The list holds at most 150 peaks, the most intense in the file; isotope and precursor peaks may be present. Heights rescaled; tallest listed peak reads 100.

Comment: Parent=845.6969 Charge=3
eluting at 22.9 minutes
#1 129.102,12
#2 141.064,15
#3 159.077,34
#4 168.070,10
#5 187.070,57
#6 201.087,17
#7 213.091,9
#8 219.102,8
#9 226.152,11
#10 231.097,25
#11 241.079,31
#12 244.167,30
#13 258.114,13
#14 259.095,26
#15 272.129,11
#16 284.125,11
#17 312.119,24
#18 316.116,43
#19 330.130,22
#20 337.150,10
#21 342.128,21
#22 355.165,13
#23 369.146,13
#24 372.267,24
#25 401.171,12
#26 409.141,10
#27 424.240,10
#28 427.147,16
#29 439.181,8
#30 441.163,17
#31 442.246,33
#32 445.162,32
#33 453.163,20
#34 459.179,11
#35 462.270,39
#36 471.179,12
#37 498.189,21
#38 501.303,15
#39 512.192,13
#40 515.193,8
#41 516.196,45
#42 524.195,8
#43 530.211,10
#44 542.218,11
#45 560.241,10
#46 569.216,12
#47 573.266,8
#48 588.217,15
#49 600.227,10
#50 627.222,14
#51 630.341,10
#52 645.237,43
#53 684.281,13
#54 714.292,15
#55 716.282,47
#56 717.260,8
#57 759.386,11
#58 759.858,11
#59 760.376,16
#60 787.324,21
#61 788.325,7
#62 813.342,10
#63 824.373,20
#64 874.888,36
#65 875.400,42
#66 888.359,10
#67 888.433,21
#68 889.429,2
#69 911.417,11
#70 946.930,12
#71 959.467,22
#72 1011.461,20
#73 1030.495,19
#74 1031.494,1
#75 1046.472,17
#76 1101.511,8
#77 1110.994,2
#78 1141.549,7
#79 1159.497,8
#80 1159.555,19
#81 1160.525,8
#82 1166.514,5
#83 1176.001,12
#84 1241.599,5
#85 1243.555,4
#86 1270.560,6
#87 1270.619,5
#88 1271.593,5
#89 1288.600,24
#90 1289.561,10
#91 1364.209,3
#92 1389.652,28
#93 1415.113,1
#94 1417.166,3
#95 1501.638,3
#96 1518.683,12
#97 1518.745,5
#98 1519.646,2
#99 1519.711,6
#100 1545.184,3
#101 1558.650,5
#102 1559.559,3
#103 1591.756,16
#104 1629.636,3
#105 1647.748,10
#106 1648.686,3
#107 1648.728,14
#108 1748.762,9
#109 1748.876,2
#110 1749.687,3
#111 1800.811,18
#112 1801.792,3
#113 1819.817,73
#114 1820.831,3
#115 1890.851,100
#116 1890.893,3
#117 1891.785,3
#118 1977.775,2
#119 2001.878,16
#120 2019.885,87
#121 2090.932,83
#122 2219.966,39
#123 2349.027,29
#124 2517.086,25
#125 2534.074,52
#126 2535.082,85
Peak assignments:
244.167	y2
372.267	y3
501.303	y4
630.341	y5
759.386	y6
888.433	y7
959.467	y8
1030.495	y9
1159.555	y10
1288.600	y11
1389.652	y12
1518.683	y13
759.858	y13²⁺
1647.748	y14
824.373	y14²⁺
1748.762	y15
874.888	y15²⁺
1819.817	y16
1890.851	y17
2019.885	y18
2090.932	y19
2219.966	y20
2349.027	y21
187.070	b2
316.116	b3
445.162	b4
516.196	b5
645.237	b6
716.282	b7
787.324	b8
888.359	b9
129.102	y1-H2O
1141.549	y10-H2O
1270.560	y11-H2O
1271.593	y11-NH3
1501.638	y13-NH3
1801.792	y16-H2O
2001.878	y18-H2O
1166.514	y21-NH3²⁺
427.147	b4-H2O
498.189	b5-H2O
627.222	b6-H2O
1629.636	b16-H2O
159.077	a2
2535.082	prec
201.087	int(EA)
231.097	int(TE)
259.095	int(EE)
312.119	int(EEA-H2O)
330.130	int(EEA)
401.171	int(EAEA)
788.325	b8 iso1
889.429	y7 iso1
1031.494	y9 iso1
1820.831	y16 iso1
Ranking:
  GEEEAEAATEETEEAAEEEEKPK 99%
Mods: none | Precursor mass error: +0.8 ppm | Share of listed intensity explained: 62% | Bonds covered: 20 of 22 | Observed mass: 2534.069 Da

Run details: Experimental condition: organism: Physcomitrella patens. Protease: trypsin. The peptides were measured on TripleTOF 5600.